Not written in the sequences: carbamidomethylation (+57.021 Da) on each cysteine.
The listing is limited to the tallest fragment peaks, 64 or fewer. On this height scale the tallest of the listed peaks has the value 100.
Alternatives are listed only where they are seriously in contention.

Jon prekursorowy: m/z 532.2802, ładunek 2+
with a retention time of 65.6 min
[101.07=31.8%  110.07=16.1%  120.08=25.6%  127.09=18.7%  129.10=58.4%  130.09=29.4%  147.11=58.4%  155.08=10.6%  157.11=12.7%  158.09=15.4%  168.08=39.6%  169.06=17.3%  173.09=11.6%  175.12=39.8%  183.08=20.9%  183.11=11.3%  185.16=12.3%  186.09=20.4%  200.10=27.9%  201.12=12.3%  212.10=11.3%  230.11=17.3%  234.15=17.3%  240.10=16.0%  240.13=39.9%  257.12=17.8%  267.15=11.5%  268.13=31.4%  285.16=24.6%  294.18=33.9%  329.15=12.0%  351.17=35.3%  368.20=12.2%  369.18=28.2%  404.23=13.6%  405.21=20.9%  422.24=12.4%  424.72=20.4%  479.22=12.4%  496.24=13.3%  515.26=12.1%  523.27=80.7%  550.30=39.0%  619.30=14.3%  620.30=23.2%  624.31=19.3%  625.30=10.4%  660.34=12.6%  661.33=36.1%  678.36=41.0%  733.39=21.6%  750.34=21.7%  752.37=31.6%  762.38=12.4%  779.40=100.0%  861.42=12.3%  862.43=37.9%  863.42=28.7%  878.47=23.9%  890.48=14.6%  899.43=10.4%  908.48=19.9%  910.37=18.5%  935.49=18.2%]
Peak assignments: 101.07 is a1, 120.08 is Imm-F, 129.10 is y1-H2O, 130.09 is y1-NH3, 147.11 is y1, 158.09 is a2, 168.08 is b2-H2O, 169.06 is b2-NH3, 183.11 is int VT-H2O, 186.09 is b2, 201.12 is int VT, 212.10 is int TQ-H2O, 230.11 is int TQ, 257.12 is int QQ, 267.15 is b3-H2O, 268.13 is b3-NH3, 285.16 is b3, 294.18 is y2, 368.20 is b4-H2O, 369.18 is b4-NH3, 404.23 is y3-H2O, 405.21 is y3-NH3, 422.24 is y3, 523.27 is p-H2O++, 550.30 is y4, 624.31 is b6-H2O, 661.33 is y5-NH3, 678.36 is y5, 752.37 is b7-H2O, 762.38 is y6-NH3, 779.40 is y6, 878.47 is y7, 899.43 is b8-H2O, 935.49 is y8
Sequence: QGVTQQQFK
Chance of being right: 0.99
Molecular formula: C46H74N14O15
Mass error: +0.0 ppm
Bond coverage: 8 of 8
Source protein: Proteasome activator complex subunit 4 (PSME4, Q14997)
Position in protein: 1017-1025
Organism: Homo sapiens
Precursor neutral mass: 1062.546 Da

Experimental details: Biological source: Homo sapiens. Experimental condition: material: cell line; strain: PEO1. Protease used: trypsin. Fragmentation technique: HCD.